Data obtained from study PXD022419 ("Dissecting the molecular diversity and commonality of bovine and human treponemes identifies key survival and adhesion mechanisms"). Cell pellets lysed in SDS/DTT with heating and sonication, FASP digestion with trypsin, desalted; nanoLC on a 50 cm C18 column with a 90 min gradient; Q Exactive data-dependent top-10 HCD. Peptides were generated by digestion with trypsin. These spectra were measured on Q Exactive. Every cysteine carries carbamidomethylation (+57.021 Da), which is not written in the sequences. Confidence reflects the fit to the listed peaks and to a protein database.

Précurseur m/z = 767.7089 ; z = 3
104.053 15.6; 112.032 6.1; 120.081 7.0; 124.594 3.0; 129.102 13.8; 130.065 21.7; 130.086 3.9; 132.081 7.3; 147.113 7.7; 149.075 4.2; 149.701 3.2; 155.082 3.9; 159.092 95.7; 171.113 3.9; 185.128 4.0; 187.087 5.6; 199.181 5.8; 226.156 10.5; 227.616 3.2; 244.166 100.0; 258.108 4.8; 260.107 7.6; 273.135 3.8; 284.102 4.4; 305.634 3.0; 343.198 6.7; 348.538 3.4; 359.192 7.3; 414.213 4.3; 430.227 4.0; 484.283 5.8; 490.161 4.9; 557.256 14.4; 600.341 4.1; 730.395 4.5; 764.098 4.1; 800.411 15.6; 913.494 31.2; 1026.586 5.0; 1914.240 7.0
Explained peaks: 244.166: y2+, 159.092: immonium W, 913.494: y9+, 800.411: y8+, 104.053: immonium M, 129.102: y1-H2O+, 226.156: y2-H2O+, 147.113: y1+, 260.107: b2+, 359.192: y3+, 1026.586: y10+, 490.161: b4+, 258.108: internal AEG, 414.213: internal NWL, 600.341: y6+, 430.227: y4+, 185.128: internal IA, 130.086: y1-NH3+, 171.113: internal GI
Suggested sequence: MQDDITDGVNWLIAEGIADPK
Estimated probability: 99%
Modified residues: none
Precursor mass error: +2.3 ppm
Share of listed intensity explained: 73%
Bonds covered: 10 of 20
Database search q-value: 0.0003
Observed mass: 2300.105 Da
Residues the ladder does not order: M1-Q2, I5-W11, A14-E15, G16-I17